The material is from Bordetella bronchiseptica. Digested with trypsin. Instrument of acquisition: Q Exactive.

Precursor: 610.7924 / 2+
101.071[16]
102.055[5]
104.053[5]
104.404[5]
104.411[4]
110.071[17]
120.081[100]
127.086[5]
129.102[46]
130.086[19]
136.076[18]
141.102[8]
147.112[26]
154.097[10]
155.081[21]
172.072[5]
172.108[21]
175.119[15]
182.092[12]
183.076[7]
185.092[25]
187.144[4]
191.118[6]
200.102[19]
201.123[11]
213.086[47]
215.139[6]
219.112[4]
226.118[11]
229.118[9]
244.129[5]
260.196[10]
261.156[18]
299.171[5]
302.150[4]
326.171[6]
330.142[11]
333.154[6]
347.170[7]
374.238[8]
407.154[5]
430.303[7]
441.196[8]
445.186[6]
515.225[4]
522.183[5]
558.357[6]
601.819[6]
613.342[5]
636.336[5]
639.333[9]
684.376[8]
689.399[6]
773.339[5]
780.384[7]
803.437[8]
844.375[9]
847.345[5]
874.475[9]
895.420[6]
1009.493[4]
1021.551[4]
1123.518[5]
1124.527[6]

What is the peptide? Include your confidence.
1. PDLDGSFDINK 99%

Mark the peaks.
- 120.081: Imm-F
- 213.086: b2
- 129.102: y1-H2O
- 147.112: y1
- 185.092: a2
- 130.086: y1-NH3
- 261.156: y2
- 441.196: b4
- 374.238: y3
- 780.384: y7
- 1124.527: y10 13C
- 326.171: b3
- 895.420: y8
- 244.129: y2-NH3
- 407.154: DGSF internal
- 1123.518: y10
- 636.336: y5
- 847.345: b8